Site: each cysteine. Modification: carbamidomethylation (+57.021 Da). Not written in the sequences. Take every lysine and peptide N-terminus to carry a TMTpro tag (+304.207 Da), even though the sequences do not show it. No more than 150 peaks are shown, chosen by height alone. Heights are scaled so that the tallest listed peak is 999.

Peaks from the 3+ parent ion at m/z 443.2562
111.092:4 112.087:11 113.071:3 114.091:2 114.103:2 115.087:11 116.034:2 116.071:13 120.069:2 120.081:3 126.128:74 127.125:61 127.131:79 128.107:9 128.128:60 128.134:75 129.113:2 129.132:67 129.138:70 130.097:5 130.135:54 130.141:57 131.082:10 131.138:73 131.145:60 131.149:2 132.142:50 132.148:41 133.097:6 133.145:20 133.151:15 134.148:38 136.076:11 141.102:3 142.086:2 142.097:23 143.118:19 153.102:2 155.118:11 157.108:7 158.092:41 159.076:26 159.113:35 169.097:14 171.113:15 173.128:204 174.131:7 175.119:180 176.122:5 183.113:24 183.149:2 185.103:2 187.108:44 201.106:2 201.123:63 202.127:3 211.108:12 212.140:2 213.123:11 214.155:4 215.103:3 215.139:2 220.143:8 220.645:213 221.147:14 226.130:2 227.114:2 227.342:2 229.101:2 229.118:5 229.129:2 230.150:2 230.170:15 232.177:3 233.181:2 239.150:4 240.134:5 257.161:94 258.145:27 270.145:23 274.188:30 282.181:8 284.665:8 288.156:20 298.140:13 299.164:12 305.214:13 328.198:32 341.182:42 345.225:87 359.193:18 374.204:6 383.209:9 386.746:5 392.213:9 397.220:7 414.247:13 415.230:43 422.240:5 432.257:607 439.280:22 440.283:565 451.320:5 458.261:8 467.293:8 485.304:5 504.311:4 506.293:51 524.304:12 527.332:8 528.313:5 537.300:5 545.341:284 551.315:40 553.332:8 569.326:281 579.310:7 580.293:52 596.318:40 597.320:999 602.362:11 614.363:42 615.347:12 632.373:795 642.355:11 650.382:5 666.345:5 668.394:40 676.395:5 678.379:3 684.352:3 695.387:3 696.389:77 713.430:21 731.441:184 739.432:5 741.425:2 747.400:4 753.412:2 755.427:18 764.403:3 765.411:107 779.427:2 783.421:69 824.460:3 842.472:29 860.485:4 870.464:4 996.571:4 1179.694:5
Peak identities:
b2: 597.320
y6: 632.373
y4: 432.257
a1: 440.283
y5: 545.341
a2: 569.326
internal SI-CO: 173.128
y7: 731.441
y1: 175.119
b4-H2O: 765.411
y2-NH3: 257.161
y3: 345.225
reporter ion: 127.131
b3: 696.389
reporter ion: 128.134
reporter ion: 126.128
reporter ion: 131.138
reporter ion: 129.138
b4: 783.421
reporter ion: 129.132
internal SI: 201.123
reporter ion: 127.125
reporter ion: 131.145
reporter ion: 128.128
reporter ion: 130.141
reporter ion: 130.135
reporter ion: 132.142
internal VS: 187.108
y4-NH3: 415.230
y6-H2O: 614.363
y1-NH3: 158.092
reporter ion: 132.148
a3: 668.394
reporter ion: 134.148
internal VS-CO: 159.113
y3-NH3: 328.198
y2: 274.188
y8-H2O: 842.472
internal SAV: 258.145
internal SA: 159.076
internal SI-H2O: 183.113
internal SIS-H2O: 270.145
y7-H2O: 713.430
reporter ion: 133.145
internal SIS: 288.156
internal AV-CO: 143.118
internal SISA: 359.193
a4: 755.427
reporter ion: 133.151
internal AV: 171.113
internal VS-H2O: 169.097
cleaved tag: 305.214
y4-H2O: 414.247
internal EV-H2O: 211.108
y6-NH3: 615.347
imm. R-NH3: 112.087
imm. Y: 136.076
internal SA-CO: 131.082
y5-H2O: 527.332
internal SI-CO M+1: 174.131
b2-H2O: 579.310
y1-H2O: 157.108
y1 M+1: 176.122
internal SAV-H2O: 240.134
internal EV: 229.118
y5-NH3: 528.313
y8: 860.485
b3-H2O: 678.379
internal SI M+1: 202.127
reporter ion: 131.149
imm. R: 129.113
Putative peptide: YEVSISAVR (very high, 99%)
PTMs: only the fixed ones
Formula: C53[13C]7H99N13[15N]2O18
Error: -0.0 ppm
Explained intensity: 88%
Cleavages seen: 8 of 8
From protein: Tenascin-R (Tnr, Q05546)
Position in protein: 569-577
Measured neutral mass: 1326.747 Da

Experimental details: This sample is of Rattus norvegicus origin. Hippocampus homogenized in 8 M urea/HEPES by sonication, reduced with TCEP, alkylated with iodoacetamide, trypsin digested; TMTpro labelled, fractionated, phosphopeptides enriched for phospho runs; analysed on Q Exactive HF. The sample was digested using trypsin. Acquisition instrument: Q Exactive HF.